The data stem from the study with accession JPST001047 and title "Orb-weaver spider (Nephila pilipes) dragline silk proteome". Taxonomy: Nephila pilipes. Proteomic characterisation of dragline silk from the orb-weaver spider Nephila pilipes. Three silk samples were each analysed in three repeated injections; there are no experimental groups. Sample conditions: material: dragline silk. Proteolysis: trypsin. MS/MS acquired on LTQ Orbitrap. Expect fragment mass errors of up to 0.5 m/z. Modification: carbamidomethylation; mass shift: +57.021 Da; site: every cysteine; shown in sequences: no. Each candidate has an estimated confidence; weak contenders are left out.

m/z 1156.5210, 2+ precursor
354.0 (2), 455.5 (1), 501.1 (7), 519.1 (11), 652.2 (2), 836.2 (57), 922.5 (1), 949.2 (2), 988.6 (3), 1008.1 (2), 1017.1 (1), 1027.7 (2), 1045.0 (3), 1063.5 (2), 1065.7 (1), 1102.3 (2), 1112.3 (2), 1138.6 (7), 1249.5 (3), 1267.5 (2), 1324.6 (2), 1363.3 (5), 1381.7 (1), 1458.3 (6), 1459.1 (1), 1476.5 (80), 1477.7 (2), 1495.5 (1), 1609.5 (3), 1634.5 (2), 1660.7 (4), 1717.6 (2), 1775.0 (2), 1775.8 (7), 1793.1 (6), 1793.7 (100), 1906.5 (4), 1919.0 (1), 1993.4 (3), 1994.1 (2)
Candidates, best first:
1. GGGFSIPSGGGGGGGFNIPSGGGSGGGGF (confidence 0.99)
Modifications: none | Molecular formula: C99H142N30O35 | Precursor error: +0.9 ppm | Backbone bonds with an ion: 8 of 28 | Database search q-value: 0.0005 | Protein match: Uncharacterized protein (NPIL_72661, A0A8X6MMH5) | Position in protein: 328-356 | Neutral mass: 2311.027 Da | Termini: one end was not made by the enzyme | Order not fixed by the main ion series: G1-I6, P7-S8, P19-S20, G21-F29
Ions assigned:
m/z 652.2: y(9)
m/z 836.2: y(11)
m/z 949.2: y(12)
m/z 1063.5: y(13)
m/z 1267.5: y(15)
m/z 1609.5: y(21)
m/z 1793.7: y(23)
m/z 519.1: b(6)
m/z 1102.3: b(15)
m/z 1476.5: b(18)
m/z 1660.7: b(20)
m/z 1775.8: y(23)-H2O
m/z 501.1: b(6)-H2O